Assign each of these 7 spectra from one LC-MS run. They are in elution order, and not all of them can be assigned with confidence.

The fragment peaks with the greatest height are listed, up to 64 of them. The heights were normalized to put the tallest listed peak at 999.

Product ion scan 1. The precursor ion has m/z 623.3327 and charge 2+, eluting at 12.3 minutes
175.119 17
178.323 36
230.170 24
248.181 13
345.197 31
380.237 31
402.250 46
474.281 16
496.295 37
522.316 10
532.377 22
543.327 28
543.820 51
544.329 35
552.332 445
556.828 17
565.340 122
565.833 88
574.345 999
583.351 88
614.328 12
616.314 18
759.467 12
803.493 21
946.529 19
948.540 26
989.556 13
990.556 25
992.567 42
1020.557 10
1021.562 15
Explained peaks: no ion series assigned
First choice: no reliable match

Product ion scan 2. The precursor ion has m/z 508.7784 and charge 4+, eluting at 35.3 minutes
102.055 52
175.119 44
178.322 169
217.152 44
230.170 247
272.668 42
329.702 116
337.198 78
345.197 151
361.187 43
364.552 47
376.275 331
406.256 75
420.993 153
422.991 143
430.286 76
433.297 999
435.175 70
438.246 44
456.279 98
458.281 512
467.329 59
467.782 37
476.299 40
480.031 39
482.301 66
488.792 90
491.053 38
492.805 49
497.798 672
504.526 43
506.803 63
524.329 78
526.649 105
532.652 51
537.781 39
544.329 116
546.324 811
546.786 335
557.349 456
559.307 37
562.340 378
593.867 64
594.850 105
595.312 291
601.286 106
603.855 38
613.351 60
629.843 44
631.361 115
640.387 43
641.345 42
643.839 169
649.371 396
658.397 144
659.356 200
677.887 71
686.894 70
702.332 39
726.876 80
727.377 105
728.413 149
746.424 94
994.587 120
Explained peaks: no ion series assigned
First choice: unassigned

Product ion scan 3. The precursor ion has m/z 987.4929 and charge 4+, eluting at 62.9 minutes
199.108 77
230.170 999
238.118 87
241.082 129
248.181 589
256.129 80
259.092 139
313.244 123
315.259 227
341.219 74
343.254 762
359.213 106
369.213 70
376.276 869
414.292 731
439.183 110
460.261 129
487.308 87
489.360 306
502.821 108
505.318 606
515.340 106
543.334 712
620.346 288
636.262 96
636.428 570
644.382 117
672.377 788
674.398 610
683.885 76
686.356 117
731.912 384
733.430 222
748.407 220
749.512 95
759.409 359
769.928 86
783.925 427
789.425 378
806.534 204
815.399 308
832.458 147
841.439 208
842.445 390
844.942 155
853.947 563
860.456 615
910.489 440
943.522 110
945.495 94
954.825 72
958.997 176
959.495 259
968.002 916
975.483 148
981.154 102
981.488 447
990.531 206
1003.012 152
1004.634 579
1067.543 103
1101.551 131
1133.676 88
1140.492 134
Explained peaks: no ion series assigned
First choice: no peptide assigned

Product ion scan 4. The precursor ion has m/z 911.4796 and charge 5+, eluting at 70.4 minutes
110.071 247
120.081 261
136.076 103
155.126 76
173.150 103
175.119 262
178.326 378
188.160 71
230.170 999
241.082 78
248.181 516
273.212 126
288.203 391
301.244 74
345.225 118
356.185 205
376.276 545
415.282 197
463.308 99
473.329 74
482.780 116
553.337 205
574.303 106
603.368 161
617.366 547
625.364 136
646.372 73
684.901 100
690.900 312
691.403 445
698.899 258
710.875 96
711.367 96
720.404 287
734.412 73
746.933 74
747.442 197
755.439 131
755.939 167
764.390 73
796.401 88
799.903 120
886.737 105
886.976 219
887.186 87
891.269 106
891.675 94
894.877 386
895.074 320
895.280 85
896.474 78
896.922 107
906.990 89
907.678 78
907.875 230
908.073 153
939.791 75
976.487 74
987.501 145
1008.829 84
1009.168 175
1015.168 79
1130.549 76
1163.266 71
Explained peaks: no ion series assigned
First choice: unknown

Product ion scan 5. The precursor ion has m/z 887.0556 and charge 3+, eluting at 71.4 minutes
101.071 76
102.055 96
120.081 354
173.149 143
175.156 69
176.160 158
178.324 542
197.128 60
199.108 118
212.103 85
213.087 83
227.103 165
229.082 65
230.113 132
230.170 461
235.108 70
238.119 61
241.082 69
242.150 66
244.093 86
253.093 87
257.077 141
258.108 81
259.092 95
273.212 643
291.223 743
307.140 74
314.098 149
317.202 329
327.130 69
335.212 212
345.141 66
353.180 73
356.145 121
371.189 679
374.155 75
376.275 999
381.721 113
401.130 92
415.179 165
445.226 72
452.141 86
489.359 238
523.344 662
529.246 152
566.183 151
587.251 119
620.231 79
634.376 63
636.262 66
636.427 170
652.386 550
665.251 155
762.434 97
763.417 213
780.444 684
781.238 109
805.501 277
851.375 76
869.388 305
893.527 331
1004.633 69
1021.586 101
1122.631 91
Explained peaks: no ion series assigned
First choice: unknown

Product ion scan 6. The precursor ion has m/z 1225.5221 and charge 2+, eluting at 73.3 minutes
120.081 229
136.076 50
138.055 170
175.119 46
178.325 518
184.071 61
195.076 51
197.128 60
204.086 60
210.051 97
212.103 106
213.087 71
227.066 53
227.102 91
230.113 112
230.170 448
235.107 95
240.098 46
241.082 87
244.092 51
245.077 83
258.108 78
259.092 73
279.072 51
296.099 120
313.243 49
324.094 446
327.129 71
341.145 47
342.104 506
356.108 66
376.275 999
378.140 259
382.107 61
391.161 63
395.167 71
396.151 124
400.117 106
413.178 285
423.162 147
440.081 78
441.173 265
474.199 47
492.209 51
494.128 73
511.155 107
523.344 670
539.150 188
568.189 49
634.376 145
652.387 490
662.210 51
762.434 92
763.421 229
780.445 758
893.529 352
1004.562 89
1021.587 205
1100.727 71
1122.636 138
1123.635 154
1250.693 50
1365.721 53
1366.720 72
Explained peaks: no ion series assigned
First choice: not identified

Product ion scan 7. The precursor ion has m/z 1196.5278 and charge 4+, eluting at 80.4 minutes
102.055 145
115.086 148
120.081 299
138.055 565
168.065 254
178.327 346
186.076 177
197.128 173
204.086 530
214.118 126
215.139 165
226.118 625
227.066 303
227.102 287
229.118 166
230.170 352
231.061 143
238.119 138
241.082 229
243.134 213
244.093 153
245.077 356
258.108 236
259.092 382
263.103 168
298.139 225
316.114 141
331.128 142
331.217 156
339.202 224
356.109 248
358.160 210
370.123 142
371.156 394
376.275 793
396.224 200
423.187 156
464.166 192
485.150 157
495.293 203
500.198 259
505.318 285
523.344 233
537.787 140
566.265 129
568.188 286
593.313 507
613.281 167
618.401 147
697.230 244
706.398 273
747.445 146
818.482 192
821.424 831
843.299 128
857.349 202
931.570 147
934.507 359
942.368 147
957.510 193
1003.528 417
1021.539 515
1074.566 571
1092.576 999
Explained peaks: no ion series assigned
First choice: none found

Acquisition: Sample: Mus musculus. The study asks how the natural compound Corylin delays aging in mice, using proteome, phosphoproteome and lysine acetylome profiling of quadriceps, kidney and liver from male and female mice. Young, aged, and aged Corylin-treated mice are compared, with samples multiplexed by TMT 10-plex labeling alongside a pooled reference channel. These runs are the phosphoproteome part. Conditions of this sample: strain: C57BL/6J; material: quadriceps muscle; extract: TiO2 phosphopeptide enrichment (acetyl-lysine flow-through); sex: male; mixed groups: young, aged, aged + Corylin, pooled reference. Protein digestion was performed with trypsin. MS instrument: Orbitrap Fusion Lumos.